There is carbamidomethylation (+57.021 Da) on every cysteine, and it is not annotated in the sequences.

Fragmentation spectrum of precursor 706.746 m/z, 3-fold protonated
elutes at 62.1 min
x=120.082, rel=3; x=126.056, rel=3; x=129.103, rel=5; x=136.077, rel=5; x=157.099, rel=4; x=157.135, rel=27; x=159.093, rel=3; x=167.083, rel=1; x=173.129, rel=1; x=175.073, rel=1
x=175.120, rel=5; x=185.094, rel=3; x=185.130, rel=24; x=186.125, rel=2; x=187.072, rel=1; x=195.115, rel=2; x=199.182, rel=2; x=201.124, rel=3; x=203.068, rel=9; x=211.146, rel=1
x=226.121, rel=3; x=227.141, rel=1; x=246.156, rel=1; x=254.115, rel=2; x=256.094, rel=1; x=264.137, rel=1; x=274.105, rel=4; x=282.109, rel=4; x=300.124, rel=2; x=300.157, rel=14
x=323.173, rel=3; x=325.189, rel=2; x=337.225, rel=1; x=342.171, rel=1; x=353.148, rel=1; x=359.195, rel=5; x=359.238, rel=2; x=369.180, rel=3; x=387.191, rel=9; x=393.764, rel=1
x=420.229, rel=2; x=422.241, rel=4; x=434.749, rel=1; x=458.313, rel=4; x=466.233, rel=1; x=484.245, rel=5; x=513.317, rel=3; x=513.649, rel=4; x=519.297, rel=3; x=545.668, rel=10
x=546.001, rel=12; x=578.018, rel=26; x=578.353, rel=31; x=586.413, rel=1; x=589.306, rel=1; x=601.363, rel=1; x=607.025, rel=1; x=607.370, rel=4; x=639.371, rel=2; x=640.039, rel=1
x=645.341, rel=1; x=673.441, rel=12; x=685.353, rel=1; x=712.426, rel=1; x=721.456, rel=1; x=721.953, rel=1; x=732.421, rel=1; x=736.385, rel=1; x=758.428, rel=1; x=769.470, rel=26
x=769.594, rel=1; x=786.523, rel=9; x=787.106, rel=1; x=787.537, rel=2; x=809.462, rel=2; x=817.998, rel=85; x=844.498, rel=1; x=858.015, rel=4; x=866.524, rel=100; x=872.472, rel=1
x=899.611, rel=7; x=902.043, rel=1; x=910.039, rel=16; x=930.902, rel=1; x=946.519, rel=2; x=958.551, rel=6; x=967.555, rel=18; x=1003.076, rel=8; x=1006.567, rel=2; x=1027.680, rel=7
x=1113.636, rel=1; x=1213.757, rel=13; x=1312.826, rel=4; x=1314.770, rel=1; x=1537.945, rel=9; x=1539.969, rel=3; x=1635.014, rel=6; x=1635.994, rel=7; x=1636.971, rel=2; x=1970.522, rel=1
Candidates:
1. LADSPPPQVWQLISKVLAR (firm, 99%)
Mods: none
Chemical formula: C98H160N26O26
Intensity explained: 74%
Taxon: Homo sapiens
Annotated peaks: 866.524 y15(2+), 817.998 y14(2+), 157.135 a2, 769.470 y13(2+), 185.130 b2, 967.555 y17(2+), 910.039 y16(2+), 300.157 b3, 1213.757 y10, 673.441 y6, 387.191 b4, 1537.945 y13, 203.068 DS internal, 786.523 y7, 1003.076 y18(2+), 1027.680 y9, 899.611 y8, 958.551 y17-H2O(2+), 175.120 y1, 359.195 a4, 484.245 b5, 422.241 PPQV internal, 1312.826 y11, 282.109 DSP-H2O internal, 274.105 ADS internal, 858.015 y15-NH3(2+), 458.313 y4, 157.099 SP-CO internal, 323.173 PPQ internal, 519.297 PPPQV internal, 185.094 SP internal, 159.093 imm W, 369.180 b4-H2O, 201.124 IS internal, 226.121 PQ internal, 359.238 y3, 300.124 DSP internal, 195.115 PP internal, 420.229 PPPQ internal, 325.189 PQV internal, 393.764 y7(2+), 607.025 y16(3+), 256.094 ADS-H2O internal, 466.233 b5-H2O, 167.083 SP-H2O internal, 173.129 IS-CO internal, 175.073 DS-CO internal, 712.426 y12-NH3(2+), 736.385 PPQVWQ internal, 586.413 y5, 187.072 AD internal, 246.156 y2, 337.225 y6(2+)

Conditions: The sample analysed here came from Homo sapiens. Proteins were digested with trypsin. Fragmentation used: HCD.